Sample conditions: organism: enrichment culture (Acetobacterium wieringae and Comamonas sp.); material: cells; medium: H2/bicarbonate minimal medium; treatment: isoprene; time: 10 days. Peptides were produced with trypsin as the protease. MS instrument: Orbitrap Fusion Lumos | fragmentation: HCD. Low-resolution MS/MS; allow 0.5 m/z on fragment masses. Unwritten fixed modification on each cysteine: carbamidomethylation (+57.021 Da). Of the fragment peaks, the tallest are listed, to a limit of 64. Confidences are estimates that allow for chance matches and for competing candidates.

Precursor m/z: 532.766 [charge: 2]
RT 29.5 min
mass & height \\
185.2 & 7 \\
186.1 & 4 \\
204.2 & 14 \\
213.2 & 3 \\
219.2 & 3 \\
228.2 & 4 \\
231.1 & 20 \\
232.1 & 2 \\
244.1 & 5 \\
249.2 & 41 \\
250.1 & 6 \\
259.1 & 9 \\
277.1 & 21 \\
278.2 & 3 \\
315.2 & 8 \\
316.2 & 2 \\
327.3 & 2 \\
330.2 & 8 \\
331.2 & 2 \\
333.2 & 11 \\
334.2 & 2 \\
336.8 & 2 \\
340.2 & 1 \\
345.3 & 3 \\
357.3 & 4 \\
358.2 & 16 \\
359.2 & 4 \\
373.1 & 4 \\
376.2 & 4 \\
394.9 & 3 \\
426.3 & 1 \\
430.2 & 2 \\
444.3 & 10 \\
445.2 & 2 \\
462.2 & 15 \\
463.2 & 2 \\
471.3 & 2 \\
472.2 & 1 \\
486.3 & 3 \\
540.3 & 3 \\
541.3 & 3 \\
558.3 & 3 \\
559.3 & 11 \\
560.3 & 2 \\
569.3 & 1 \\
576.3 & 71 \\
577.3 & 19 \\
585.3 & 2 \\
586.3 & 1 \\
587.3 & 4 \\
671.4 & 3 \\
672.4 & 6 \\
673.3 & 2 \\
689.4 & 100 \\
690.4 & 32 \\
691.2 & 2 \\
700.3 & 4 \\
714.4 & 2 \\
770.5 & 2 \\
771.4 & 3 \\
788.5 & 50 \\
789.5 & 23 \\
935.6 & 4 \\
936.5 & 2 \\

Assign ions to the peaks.
204.2 → y2
333.2 → y3
462.2 → y4
576.3 → y5
689.4 → y6
345.3 → y6^2+
788.5 → y7
935.6 → y8
277.1 → b2
376.2 → b3
315.2 → y3-18
444.3 → y4-18
558.3 → y5-18
559.3 → y5-17
671.4 → y6-18
672.4 → y6-17
770.5 → y7-18
771.4 → y7-17
259.1 → b2-18
358.2 → b3-18
471.3 → b4-18
714.4 → b6-18
249.2 → a2
463.2 → y4 M+1
560.3 → y5-17 M+1
577.3 → y5 M+1
673.3 → y6-17 M+1
690.4 → y6 M+1
789.5 → y7 M+1
936.5 → y8 M+1

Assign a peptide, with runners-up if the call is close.
EFVLNEEGK
Confidence: 99%